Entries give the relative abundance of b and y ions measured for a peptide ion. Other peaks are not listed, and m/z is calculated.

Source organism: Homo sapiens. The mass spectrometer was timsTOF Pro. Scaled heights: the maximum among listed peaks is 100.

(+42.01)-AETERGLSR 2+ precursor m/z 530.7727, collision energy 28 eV
* 432.257	100 = y4+
* 243.098	93 = b2+
* 344.145	91 = b3+
* 375.235	64 = y3+
* 717.400	63 = y6+
* 947.490	32 = y8+
* 886.427	29 = b8+

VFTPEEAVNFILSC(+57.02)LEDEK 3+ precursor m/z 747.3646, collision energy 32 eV
* 633.309	100 = y5+
* 993.456	44 = y8+
* 880.372	39 = y7+
* 1466.720	37 = y12+

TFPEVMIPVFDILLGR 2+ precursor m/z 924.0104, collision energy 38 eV
* 574.287	100 = b5+
* 1029.609	77 = y9+
* 705.328	72 = b6+
* 818.412	58 = b7+
* 1273.734	52 = y11+
* 833.488	46 = y7+
* 571.393	43 = y5+
* 458.309	42 = y4+
* 686.420	27 = y6+
* 1142.693	6 = y10+

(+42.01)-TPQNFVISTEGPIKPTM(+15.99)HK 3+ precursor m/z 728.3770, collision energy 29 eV
* 967.539	100 = y8+
* 729.357	95 = b6+
* 484.273	93 = y8++
* 577.305	66 = y10++
* 757.403	59 = y6+
* 1216.584	44 = b11+
* 870.487	34 = y7+
* 950.480	19 = b17++
* 727.887	14 = y13++

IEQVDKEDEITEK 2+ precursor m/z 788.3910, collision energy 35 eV
* 377.203	100 = y3+
* 1086.495	39 = b9+
* 490.287	38 = y4+
* 734.357	26 = y6+
* 585.288	24 = b5+
* 371.193	20 = b3+
* 1199.579	20 = b10+
* 1106.521	19 = y9+
* 957.452	15 = b8+

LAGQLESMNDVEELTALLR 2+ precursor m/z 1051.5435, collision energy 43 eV
* 483.293	100 = b5+
* 573.372	78 = y5+
* 242.150	63 = b3+
* 472.324	60 = y4+
* 612.335	50 = b6+
* 1272.679	43 = y11+
* 830.408	43 = b8+
* 815.499	42 = y7+
* 370.208	40 = b4+
* 401.287	37 = y3+
* 1529.715	34 = b14+
* 944.541	34 = y8+
* 686.456	32 = y6+
* 1403.720	31 = y12+
* 1059.478	27 = b10+
* 1158.636	25 = y10+
* 944.451	22 = b9+
* 1490.752	11 = y13+

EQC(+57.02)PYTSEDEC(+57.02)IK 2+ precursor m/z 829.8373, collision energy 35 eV
* 420.228	100 = y3+
* 260.197	88 = y2+
* 981.419	85 = y8+
* 880.372	76 = y7+
* 678.255	69 = b5+
* 779.303	69 = b6+
* 418.139	66 = b3+
* 1241.535	64 = y10+
* 664.297	55 = y5+
* 1512.562	55 = b12+
* 793.340	53 = y6+
* 549.270	39 = y4+

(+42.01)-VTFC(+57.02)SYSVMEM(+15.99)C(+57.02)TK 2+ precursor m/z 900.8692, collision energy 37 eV
* 243.134	100 = b2+
* 684.269	59 = y5+
* 248.160	58 = y2+
* 887.360	44 = b7+
* 914.378	15 = y7+

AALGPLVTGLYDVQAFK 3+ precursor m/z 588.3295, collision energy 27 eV
* 707.372	100 = y6+
* 893.545	64 = b10+
* 365.218	61 = y3+
* 1240.657	58 = y11+
* 592.345	44 = y5+
* 780.461	43 = b9+
* 523.324	42 = b6+
* 870.436	20 = y7+

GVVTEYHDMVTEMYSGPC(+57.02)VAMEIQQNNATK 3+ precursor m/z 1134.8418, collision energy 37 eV
* 248.160	100 = y2+
* 900.384	91 = b16++
* 1364.592	82 = b24++
* 830.893	78 = y15++
* 624.306	74 = y11++
* 874.409	74 = y16++
* 588.788	72 = y10++
* 955.940	68 = y17++
* 433.241	65 = y4+
* 1136.506	64 = y20++
* 1244.020	63 = b22++
* 786.378	60 = b7+
* 916.485	58 = y8+
* 1247.605	55 = y11+
* 1045.527	53 = y9+
* 828.358	51 = b14++
* 1028.926	50 = b18++
* 1113.979	48 = b20++
* 1021.461	43 = y18++
* 1078.460	38 = b19++
* 1131.514	34 = b10+
* 803.401	30 = y7+
* 1655.708	18 = b14+

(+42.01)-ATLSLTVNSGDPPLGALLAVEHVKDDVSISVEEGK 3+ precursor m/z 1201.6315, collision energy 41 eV
* 920.968	100 = y17++
* 415.219	67 = b4+
* 1198.595	67 = b12+
* 1177.558	59 = y11+
* 1381.216	56 = y27++
* 528.303	53 = b5+
* 215.103	41 = b2+
* 629.350	38 = b6+
* 929.494	29 = b9+
* 728.419	29 = b7+

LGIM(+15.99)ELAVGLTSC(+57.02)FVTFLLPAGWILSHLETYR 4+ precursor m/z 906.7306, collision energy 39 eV
* 843.464	100 = b8+
* 958.525	76 = y16++
* 771.907	61 = y13++
* 828.449	60 = y14++
* 338.182	55 = y2+
* 681.357	52 = y5+
* 673.359	47 = b6+
* 744.396	46 = b7+
* 900.486	44 = b9+
* 1114.618	43 = b11+
* 818.416	40 = y6+
* 884.991	38 = y15++
* 1255.649	37 = y21++
* 431.232	37 = b4+
* 1306.172	36 = y22++
* 1058.583	28 = y18++
* 905.448	28 = y7+
* 568.273	24 = y4+
* 1131.616	14 = y9+
* 1013.570	12 = b10+

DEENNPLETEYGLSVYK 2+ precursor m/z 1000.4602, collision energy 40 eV
* 602.205	100 = b5+
* 496.277	64 = y4+
* 488.162	61 = b4+
* 829.445	50 = y7+
* 666.382	49 = y6+
* 958.488	45 = y8+
* 409.245	42 = y3+
* 310.176	34 = y2+
* 941.385	31 = b8+
* 374.119	27 = b3+
* 609.361	23 = y5+
* 1059.536	22 = y9+
* 245.077	19 = b2+
* 1188.578	17 = y10+
* 699.258	15 = b6+
* 1391.560	14 = b12+
* 1512.758	13 = y13+
* 1042.432	12 = b9+
* 1398.715	10 = y12+
* 1171.475	8 = b10+
* 1301.662	8 = y11+
* 1334.538	8 = b11+
* 812.342	7 = b7+

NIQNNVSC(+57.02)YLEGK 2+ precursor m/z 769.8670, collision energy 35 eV
* 770.379	100 = b7+
* 356.193	86 = b3+
* 769.355	72 = y6+
* 683.347	64 = b6+
* 470.236	44 = b4+
* 1311.600	24 = y11+